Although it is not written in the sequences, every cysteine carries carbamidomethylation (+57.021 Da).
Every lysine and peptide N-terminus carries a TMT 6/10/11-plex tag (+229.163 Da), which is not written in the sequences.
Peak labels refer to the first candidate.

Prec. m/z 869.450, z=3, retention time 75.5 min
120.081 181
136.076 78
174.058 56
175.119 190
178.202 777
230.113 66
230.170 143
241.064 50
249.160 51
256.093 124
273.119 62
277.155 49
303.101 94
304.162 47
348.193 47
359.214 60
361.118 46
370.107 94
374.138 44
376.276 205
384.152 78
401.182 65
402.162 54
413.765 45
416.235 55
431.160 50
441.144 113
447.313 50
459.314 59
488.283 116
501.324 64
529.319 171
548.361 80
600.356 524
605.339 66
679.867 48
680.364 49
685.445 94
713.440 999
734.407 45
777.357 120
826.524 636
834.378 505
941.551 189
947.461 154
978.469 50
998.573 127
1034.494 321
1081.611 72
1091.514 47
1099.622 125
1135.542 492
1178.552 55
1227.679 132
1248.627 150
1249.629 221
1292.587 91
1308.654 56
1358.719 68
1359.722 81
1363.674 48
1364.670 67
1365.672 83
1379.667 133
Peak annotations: [(175.119, "y1"), (230.113, "int TQ"), (230.170, "cleaved tag"), (304.162, "y2"), (359.214, "b1"), (361.118, "int CEA"), (402.162, "int N[Deamidated]GTQ"), (416.235, "b2"), (488.283, "y4"), (501.324, "a3"), (529.319, "b3"), (600.356, "b4"), (685.445, "a5"), (713.440, "b5"), (777.357, "y6"), (826.524, "b6"), (834.378, "y7"), (941.551, "b7"), (947.461, "y8"), (998.573, "b8"), (1034.494, "y9"), (1081.611, "b9-H2O"), (1099.622, "b9"), (1135.542, "y10"), (1227.679, "b10"), (1248.627, "y11"), (1249.629, "y11 isotope"), (1358.719, "b11"), (1359.722, "b11 isotope"), (1379.667, "y12")]
Candidates:
#1 EGLALIN[Deamidated]GTQMITSLGCEALER | 99%
Modified residues: deamidation on N7
Molecular formula: C107[13C]4H189N28[15N]O38S2
Matched intensity: 66%
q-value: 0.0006
Measured neutral mass: 2605.328 Da
Residues whose order the peaks leave open: C17-E18, A19-L20

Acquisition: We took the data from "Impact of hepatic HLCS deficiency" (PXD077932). The sample analysed here came from Mus musculus. Experimental condition: run type: fraction series; material: liver; genotype: Hlcs floxed; time: 24 h fasted; tmt mix: eGFP-injected control and iCre-injected Hlcs liver knockout; fraction: 3. Digestion protease: trypsin. Acquisition details: instrument Orbitrap Fusion Lumos, fragmentation HCD.